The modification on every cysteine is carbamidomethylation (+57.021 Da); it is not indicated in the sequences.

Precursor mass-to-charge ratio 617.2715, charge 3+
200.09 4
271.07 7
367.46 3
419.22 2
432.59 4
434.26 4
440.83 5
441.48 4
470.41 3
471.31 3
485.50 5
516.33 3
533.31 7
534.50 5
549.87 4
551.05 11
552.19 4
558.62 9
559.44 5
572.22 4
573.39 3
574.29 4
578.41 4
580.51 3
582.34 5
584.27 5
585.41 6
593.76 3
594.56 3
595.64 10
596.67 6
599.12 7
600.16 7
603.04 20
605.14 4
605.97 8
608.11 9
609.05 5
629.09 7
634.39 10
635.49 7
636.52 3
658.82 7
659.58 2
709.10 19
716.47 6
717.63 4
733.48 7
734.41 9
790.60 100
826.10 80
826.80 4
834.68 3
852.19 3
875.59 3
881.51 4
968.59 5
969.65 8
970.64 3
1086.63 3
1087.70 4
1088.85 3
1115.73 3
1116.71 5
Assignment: [Carbamyl]-GVAYCPHCDGPLFEGK
Probability correct: 0.85
Molecular formula: C80H116N22O25S2; Theoretical neutral mass: 1848.7923 Da; Precursor mass error: +0.2 ppm; Share of listed intensity explained: 44%; Cleavages seen: 4 of 15; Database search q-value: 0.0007; From protein: NADH dehydrogenase (ahpF, P42974); Stretches of unproven order: C5-K16
Matched peaks:
m/z 709.10: y12^2+
m/z 790.60: y13^2+
m/z 826.10: y14^2+
m/z 551.05: y14^3+
m/z 875.59: y15^2+
m/z 200.09: b2
m/z 271.07: b3
m/z 434.26: b4

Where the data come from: The sample was prepared from Bacillus subtilis subsp. subtilis str. 168. Sample details: strain: 168 trp+; material: cells; extract: Lys-C digest; method: LTQ Orbitrap Elite, CID. The fragments were produced by CID. MS2 resolution: low (0.5 m/z tolerance).